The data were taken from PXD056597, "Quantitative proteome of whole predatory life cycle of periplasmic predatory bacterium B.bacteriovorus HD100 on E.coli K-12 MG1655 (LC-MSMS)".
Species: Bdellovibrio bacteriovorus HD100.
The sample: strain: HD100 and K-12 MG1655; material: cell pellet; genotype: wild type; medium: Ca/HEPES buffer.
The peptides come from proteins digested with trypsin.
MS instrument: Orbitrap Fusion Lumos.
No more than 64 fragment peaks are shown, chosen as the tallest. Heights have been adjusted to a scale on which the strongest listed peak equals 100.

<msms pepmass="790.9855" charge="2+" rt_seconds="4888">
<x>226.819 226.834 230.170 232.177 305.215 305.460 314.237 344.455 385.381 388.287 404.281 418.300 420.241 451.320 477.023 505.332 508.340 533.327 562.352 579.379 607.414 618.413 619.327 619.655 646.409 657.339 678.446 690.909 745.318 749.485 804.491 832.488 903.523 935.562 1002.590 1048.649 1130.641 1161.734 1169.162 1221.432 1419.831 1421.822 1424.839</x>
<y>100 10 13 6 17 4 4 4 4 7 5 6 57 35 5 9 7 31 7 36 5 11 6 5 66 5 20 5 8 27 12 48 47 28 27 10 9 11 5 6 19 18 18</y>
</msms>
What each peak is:
b3 646.409
b1 420.241
b4 832.488
b5 903.523
y2 579.379
y1 451.320
b2 533.327
y5 935.562
y4 749.485
b6 1002.590
y3 678.446
whole tag 305.215
a4 804.491
y7 1161.734
a3 618.413
y6 1048.649
b7 1130.641
a2 505.332
y2-NH3 562.352
Match: [+304.2071]-DILWAVQK[+304.2071], 99%
Mods: a TMTpro tag on the N-terminus and a TMTpro tag on K8
Molecular formula: C62[13C]14H123N13[15N]4O18
Monoisotopic mass: 1579.9583 Da
Precursor mass error: -1.2 ppm
Bond coverage: 7 of 7
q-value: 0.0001
From protein: tRNA-specific adenosine deaminase (tadA, Q6MR63)
Protein positions: 290-297
Stretches of unproven order: none